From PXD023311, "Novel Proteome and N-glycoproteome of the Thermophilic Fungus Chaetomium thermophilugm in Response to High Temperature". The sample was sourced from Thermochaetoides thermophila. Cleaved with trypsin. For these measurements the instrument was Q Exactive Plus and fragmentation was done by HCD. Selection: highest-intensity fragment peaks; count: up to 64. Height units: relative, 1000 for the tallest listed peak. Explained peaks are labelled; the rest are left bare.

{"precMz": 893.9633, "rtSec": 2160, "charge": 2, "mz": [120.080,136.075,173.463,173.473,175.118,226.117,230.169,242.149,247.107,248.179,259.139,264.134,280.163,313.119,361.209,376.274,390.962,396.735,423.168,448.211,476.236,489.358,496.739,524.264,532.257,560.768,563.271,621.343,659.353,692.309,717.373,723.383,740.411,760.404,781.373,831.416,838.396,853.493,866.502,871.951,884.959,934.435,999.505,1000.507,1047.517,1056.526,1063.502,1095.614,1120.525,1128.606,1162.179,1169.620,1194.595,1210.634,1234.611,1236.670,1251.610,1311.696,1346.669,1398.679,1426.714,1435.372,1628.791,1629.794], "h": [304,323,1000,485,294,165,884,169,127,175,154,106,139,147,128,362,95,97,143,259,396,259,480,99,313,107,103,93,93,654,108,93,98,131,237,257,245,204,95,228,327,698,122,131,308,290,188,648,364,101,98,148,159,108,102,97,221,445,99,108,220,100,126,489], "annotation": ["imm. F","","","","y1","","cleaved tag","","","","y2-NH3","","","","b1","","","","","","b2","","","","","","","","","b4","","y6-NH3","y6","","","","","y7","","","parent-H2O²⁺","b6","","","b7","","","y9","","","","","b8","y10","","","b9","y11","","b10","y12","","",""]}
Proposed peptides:
  [TMT6plex]-MDTDLEIFGFLTR (99%)
Precursor error: -3.0 ppm
Backbone bonds with an ion: 10 of 12
Source protein: Aminopeptidase-like protein (CTHT_0067260, G0SGR2)
Residues: 296-308
Residues the ladder does not order: L5-E6, L11-T12